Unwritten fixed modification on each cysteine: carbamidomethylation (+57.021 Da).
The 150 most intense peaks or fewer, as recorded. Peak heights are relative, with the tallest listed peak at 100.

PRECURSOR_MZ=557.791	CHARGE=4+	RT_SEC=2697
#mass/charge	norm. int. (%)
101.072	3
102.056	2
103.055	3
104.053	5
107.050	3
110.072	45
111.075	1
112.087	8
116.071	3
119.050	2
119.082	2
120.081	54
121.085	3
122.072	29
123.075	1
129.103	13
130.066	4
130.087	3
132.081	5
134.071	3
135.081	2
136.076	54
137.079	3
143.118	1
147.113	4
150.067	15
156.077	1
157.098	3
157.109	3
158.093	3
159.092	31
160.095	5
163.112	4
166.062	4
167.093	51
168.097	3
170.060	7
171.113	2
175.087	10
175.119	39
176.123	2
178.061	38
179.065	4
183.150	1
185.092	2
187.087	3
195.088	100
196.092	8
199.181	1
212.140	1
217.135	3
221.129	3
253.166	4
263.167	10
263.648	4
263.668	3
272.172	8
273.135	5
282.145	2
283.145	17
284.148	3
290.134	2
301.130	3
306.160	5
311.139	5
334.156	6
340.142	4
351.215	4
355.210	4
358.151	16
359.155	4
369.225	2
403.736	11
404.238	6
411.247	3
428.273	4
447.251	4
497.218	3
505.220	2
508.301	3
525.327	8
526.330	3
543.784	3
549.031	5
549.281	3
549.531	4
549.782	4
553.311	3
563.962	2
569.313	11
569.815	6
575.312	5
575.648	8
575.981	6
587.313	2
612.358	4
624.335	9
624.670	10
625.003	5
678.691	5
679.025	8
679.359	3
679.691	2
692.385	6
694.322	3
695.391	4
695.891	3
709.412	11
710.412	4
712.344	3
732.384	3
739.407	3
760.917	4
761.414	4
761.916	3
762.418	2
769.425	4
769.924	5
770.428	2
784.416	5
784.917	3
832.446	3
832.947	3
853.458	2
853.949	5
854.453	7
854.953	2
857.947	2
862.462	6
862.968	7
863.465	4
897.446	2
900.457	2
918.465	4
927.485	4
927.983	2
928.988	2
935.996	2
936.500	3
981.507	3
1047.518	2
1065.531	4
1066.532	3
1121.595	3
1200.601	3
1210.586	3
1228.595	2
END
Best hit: GHYFWMLRPFSPPSPPRR, probability 0.99
Modified residues: none | Formula: C106H150N30O22S | Calculated mass: 2227.1262 Da | Taxon: Equus caballus | Observed mass: 2227.135 Da | Order not fixed by the main ion series: G1-H2, M6-R8, P9-F10, P16-R17
Fragment ions: 104.053 (imm M); 110.072 (imm H); 111.075 (imm H M+1); 112.087 (imm R-NH3); 120.081 (imm F); 121.085 (imm F M+1); 136.076 (imm Y); 137.079 (imm Y M+1); 157.098 (int SP-CO); 157.109 (y1-H2O); 158.093 (y1-NH3); 159.092 (imm W); 160.095 (imm W M+1); 167.093 (a2); 168.097 (a2 M+1); 175.119 (y1); 176.123 (y1 M+1); 185.092 (int SP); 195.088 (b2); 196.092 (b2 M+1); 263.167 (y4²⁺); 263.668 (y4²⁺ M+1); 273.135 (int HY-CO); 282.145 (int SPP); 283.145 (int YF-CO); 284.148 (int YF-CO M+1); 301.130 (int HY); 306.160 (int FW-CO); 311.139 (int YF); 334.156 (int FW); 340.142 (b3-H2O); 351.215 (int PPR); 355.210 (y6²⁺); 358.151 (b3); 359.155 (b3 M+1); 403.736 (y7²⁺); 404.238 (y7²⁺ M+1); 411.247 (y3-NH3); 428.273 (y3); 447.251 (y8²⁺); 497.218 (int YFW); 505.220 (b4); 508.301 (y4-NH3); 525.327 (y4); 526.330 (y4 M+1); 569.313 (y10²⁺); 569.815 (y10²⁺ M+1); 575.312 (y14³⁺); 575.648 (y14³⁺ M+1); 575.981 (y14³⁺ M+2); 587.313 (int WMLR); 612.358 (y5); 624.335 (y15³⁺); 624.670 (y15³⁺ M+1); 625.003 (y15³⁺ M+2); 678.691 (y16³⁺); 679.025 (y16³⁺ M+1); 679.359 (y16³⁺ M+2); 679.691 (y16³⁺ M+3); 692.385 (y6-NH3); 695.391 (y12-NH3²⁺); 695.891 (y12-NH3²⁺ M+1); 709.412 (y6); 710.412 (y6 M+1); 760.917 (y13-NH3²⁺); 761.414 (y13-NH3²⁺ M+1); 761.916 (y13-NH3²⁺ M+2); 762.418 (y13-NH3²⁺ M+3); 769.425 (y13²⁺); 769.924 (y13²⁺ M+1); 770.428 (y13²⁺ M+2); 853.458 (y14-H2O²⁺); 853.949 (y14-NH3²⁺); 854.453 (y14-NH3²⁺ M+1); 854.953 (y14-NH3²⁺ M+2); 862.462 (y14²⁺); 862.968 (y14²⁺ M+1); 863.465 (y14²⁺ M+2); 927.485 (y15-NH3²⁺); 927.983 (y15-NH3²⁺ M+1); 935.996 (y15²⁺); 936.500 (y15²⁺ M+1)

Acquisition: Material from Equus caballus was analysed. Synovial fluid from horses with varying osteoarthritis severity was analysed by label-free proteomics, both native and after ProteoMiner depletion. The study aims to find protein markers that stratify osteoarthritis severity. The sample: material: synovial fluid; extract: native (no depletion). Digest: trypsin. The mass spectrometer used for acquisition was Q Exactive.